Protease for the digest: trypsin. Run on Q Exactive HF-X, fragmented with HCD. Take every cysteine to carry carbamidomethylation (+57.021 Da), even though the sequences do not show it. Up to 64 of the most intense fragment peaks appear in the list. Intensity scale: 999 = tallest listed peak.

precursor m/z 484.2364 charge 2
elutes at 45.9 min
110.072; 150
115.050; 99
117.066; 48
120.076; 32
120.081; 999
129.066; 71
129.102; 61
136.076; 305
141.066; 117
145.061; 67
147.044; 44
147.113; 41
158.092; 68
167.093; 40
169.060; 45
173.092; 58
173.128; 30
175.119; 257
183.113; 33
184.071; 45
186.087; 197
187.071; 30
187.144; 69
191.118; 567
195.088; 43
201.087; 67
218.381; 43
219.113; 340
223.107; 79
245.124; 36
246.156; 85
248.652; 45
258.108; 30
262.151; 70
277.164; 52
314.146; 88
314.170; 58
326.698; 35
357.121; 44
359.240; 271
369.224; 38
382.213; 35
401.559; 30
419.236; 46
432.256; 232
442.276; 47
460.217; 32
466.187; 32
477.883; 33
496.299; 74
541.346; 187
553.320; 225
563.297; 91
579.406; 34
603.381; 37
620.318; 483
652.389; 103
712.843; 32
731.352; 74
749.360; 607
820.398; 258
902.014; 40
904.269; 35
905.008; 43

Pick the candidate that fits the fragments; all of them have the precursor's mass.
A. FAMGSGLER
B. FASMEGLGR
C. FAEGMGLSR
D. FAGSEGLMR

Option: C; peptide: FAEGMGLSR. Matches (b and y ions) = 4 for A, 4 for B, 8 for C and 5 for D.

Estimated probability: 99%
Interpreted peaks: 175.119 -> y(1), 262.151 -> y(2), 432.256 -> y(4), 563.297 -> y(5), 620.318 -> y(6), 749.360 -> y(7), 820.398 -> y(8), 219.113 -> b(2), 158.092 -> y(1)-NH3, 245.124 -> y(2)-NH3, 731.352 -> y(7)-H2O, 191.118 -> a(2), 169.060 -> int EG-H2O, 173.092 -> int AE-CO, 187.071 -> int EG, 201.087 -> int AE, 258.108 -> int AEG, 120.081 -> imm F